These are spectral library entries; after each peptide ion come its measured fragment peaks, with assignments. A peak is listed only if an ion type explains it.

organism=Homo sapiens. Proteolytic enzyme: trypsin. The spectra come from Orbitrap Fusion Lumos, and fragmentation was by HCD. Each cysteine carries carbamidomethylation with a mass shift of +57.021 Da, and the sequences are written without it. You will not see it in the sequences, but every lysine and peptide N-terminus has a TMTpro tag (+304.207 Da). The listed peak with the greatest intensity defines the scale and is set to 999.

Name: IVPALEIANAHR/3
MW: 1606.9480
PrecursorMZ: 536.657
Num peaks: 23
169.097 63 int. PA
175.119 174 y1
215.139 71 int. LE-CO
243.134 82 int. LE
305.214 103 intact tag
312.178 64 y2
383.214 68 y3
390.303 71 a1
411.223 63 int. PALE
418.298 414 b1
497.257 271 y4
517.367 999 b2
551.268 67 y5-NH3
568.295 599 y5
657.462 86 a4
681.378 443 y6
685.457 798 b4
798.540 161 b5
810.421 413 y7
923.505 165 y8
927.583 238 b6
994.542 85 y9
1091.594 81 y10
Confidence: high, 99%

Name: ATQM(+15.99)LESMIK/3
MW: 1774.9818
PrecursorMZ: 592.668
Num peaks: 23
233.132 53 int. M(+15.99)L-CO
243.134 64 int. LE
261.127 44 int. M(+15.99)L
305.215 54 intact tag
312.156 67 int. LES-H2O
330.166 50 int. LES
376.252 133 b1
451.321 999 y1
459.290 76 b2-H2O
477.300 129 b2
564.405 759 y2
587.348 89 b3-H2O
605.359 748 b3
688.396 115 b4-CH4SO
695.446 175 y3
752.394 693 b4
782.478 454 y4
865.478 104 b5
893.510 51 y5-H2O
911.520 139 y5
994.521 53 b6
1063.542 106 b7-H2O
1081.553 66 b7
Confidence: high, 99%